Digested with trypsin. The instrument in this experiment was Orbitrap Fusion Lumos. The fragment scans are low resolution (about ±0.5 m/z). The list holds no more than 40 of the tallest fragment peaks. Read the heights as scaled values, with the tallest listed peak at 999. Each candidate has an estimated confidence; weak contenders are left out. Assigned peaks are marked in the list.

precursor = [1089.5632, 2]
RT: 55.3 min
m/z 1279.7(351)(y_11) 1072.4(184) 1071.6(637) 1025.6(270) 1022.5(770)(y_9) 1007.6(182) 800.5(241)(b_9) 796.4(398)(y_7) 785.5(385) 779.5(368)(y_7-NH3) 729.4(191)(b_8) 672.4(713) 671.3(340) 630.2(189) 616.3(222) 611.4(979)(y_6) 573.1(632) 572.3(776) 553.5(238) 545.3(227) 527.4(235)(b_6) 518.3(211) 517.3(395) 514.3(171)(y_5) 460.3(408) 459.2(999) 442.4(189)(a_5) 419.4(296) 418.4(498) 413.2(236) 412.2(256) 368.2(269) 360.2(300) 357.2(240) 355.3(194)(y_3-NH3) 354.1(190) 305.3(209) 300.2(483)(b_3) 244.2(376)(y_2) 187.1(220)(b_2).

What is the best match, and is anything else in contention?
GEILGGMAAVEQPEK[+57.0215]PAAQPK
Probability: 0.90
Runners-up: none

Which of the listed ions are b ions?
b2, b3, b6, b8 and b9.

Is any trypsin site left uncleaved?
None.